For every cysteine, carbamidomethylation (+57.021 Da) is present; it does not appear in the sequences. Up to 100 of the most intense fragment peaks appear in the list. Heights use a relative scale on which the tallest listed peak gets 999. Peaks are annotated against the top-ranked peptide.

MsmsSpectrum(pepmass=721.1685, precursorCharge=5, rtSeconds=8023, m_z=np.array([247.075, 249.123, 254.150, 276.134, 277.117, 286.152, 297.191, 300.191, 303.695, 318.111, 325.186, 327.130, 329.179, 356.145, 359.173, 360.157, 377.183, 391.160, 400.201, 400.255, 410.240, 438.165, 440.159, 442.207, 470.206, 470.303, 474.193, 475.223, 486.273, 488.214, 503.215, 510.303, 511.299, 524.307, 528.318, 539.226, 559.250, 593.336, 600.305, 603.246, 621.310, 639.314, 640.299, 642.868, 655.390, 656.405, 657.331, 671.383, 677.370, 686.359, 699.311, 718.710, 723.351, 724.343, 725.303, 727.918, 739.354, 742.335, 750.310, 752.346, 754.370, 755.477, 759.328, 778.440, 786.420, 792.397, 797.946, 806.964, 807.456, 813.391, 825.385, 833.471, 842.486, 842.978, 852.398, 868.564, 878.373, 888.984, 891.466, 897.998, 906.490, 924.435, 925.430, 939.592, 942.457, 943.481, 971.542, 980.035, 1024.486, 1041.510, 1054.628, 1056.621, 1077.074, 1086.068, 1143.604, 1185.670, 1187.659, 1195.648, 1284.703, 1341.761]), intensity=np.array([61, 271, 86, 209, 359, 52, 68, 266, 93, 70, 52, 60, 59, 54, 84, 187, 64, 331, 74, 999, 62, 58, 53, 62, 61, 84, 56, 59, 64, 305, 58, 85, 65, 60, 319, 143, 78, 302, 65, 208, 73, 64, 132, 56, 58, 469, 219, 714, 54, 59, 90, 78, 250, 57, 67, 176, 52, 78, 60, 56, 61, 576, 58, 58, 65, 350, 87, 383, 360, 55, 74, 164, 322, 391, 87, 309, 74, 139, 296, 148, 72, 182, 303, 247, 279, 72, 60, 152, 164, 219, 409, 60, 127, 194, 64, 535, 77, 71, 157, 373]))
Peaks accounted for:
y4 400.255
y5 528.318
y6 656.405
y7 755.477
y8 868.564
y9 939.592
y9²⁺ 470.303
y10 1054.628
y11 1185.670
y11²⁺ 593.336
y12²⁺ 642.868
y13 1341.761
y13²⁺ 671.383
y14²⁺ 727.918
y15²⁺ 778.440
y16²⁺ 806.964
y17²⁺ 842.486
y18²⁺ 906.490
y19²⁺ 980.035
y21²⁺ 1086.068
b3 300.191
b4 486.273
b5 600.305
b6 657.331
b9 942.457
b10 1041.510
y16-H2O²⁺ 797.946
y17-H2O²⁺ 833.471
y18-NH3²⁺ 897.998
y19-NH3²⁺ 971.542
y21-H2O²⁺ 1077.074
b6-H2O 639.314
b6-NH3 640.299
b9-H2O 924.435
b9-NH3 925.430
b10-NH3 1024.486
internal MD 247.075
internal FE-CO 249.123
internal PGV 254.150
internal FQ 276.134
internal FE 277.117
internal MDA 318.111
internal NPD 327.130
internal GTIG 329.179
internal PDF 360.157
internal FEN 391.160
internal VWN 400.201
internal FENP 488.214
internal PDFQA 559.250
Sequences that fit:
#1 TVVWNGPMGVFENPDFQAGTIGVMDAIVKQPGVK, probability 99%
Modified residues: none; Mass error: -1.3 ppm; Intensity explained: 69%; Cleavages seen: 23 of 33; Source protein: Phosphoglycerate kinase (pgk, Q8DVV2); Protein positions: 316-349; Organism: Streptococcus mutans; Observed mass: 3600.806 Da

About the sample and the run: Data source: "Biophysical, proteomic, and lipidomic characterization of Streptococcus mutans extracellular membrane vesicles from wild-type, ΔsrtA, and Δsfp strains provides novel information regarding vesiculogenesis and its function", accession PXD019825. The analysed material came from Streptococcus mutans serotype C. Digestion: trypsin. The mass spectrometer used for acquisition was Q Exactive HF.